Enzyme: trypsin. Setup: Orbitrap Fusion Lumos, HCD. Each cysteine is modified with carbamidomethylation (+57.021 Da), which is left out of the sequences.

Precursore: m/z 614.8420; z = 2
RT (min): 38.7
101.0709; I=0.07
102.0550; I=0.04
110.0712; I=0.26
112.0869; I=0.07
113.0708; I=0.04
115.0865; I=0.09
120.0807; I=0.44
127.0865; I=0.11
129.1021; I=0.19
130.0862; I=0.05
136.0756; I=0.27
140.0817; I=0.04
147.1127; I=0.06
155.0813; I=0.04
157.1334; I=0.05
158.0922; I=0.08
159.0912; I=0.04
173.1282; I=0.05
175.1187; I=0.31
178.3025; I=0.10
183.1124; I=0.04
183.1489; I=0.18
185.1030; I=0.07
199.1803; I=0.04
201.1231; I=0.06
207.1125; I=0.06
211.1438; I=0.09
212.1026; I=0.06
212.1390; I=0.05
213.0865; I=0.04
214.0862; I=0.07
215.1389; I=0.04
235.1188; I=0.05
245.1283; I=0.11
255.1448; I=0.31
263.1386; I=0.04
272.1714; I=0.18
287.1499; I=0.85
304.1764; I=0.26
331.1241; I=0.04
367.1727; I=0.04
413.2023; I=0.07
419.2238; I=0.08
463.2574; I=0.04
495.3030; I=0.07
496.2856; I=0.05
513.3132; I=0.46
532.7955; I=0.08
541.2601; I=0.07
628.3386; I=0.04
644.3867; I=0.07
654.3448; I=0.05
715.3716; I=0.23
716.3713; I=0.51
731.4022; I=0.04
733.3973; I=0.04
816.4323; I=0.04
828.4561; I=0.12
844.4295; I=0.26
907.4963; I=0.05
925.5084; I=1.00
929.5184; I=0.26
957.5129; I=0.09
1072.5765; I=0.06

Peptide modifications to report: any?
No.

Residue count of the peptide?
A total of 10 residues.

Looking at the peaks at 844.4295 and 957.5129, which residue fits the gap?
A gap of 113.0834 fits leucine or isoleucine (L/I), residue mass 113.0841.

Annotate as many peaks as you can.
[(925.51, "y(8)"), (287.15, "b(2)-NH3"), (716.37, "b(6)"), (513.31, "y(4)"), (120.08, "Imm-F"), (255.14, "y(2)-NH3"), (175.12, "y(1)"), (304.18, "b(2)"), (844.43, "b(7)"), (929.52, "a(8)"), (715.37, "y(6)"), (272.17, "y(2)"), (183.15, "int. PI-CO"), (828.46, "y(7)"), (957.51, "b(8)"), (211.14, "int. PI"), (532.80, "y(9)-NH3++"), (158.09, "y(1)-NH3"), (413.20, "int. PISD"), (495.30, "y(4)-H2O"), (541.26, "int. PISDQ"), (112.09, "Imm-R-NH3"), (101.07, "Imm-Q"), (201.12, "int. IS"), (173.13, "int. IS-CO"), (496.29, "y(4)-NH3"), (907.50, "y(8)-H2O"), (654.34, "int. PISDQL"), (183.11, "int. IS-H2O"), (463.26, "y(8)++"), (628.34, "y(5)"), (816.43, "a(7)"), (331.12, "int. SDQ")]

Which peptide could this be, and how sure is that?
1. FRPISDQLPR	0.99

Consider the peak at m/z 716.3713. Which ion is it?
m/z 716.3713 = b(6); the first 6 residues (FRPISD), charge 1+.

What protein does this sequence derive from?
Prohibitin (O3P69_003783, A0AAW0UET0), residues 99 to 108 (other genes whose proteins hold it: 2).

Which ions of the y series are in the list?
y1, y2, y4, y5, y6, y7 and y8.

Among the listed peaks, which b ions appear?
b2, b6, b7 and b8.